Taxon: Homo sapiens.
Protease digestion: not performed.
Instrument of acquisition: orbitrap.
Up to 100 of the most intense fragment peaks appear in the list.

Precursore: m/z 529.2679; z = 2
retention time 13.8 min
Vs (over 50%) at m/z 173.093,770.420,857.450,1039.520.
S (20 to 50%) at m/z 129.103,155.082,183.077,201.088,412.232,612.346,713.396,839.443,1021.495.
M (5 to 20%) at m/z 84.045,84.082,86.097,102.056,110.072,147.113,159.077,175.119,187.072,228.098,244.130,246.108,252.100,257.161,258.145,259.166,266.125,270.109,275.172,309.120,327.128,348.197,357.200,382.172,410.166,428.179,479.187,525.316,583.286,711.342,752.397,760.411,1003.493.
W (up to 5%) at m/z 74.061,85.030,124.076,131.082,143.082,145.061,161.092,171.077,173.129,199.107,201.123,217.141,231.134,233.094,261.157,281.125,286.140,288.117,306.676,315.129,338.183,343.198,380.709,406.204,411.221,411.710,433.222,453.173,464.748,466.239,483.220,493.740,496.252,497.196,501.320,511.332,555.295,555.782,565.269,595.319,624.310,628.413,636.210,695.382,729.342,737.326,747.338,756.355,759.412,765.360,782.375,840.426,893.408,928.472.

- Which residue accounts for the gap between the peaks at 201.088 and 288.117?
  They sit 87.029 apart, and that matches serine (S) (residue mass 87.032).

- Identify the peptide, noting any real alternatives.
  EASGTSLHQK - 99%

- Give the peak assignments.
  147.113  y1 +K
275.172  y2 +Q
412.232  y3 +H
525.316  y4 +L
612.346  y5 +S
306.676  y5^2
713.396  y6 +T
357.200  y6^2
770.420  y7 +G
857.450  y8 +S
464.748  y9^2 +A
201.088  b2 +EA
288.117  b3 +S
129.103  y1-18
257.161  y2-18
258.145  y2-17
595.319  y5-17
695.382  y6-18
348.197  y6-18^2
839.443  y8-18
840.426  y8-17
183.077  b2-18
270.109  b3-18
327.128  b4-18
428.179  b5-18
765.360  b8-18
893.408  b9-18
102.056  a1
173.093  a2
131.082  int. AS-28
145.061  int. SG
159.077  int. AS
173.129  int. SL-28
201.123  int. SL
228.098  int. SGT-18
246.108  int. SGT
266.125  int. HQ
338.183  int. SLH
466.239  int. SLHQ
74.061  Imm-T
84.045  Imm-E-18
84.082  Imm-K-17
86.097  Imm-L/I
110.072  Imm-H

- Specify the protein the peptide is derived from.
  Beta-alanine-activating enzyme (AASDH, Q4L235), residues 655 to 664.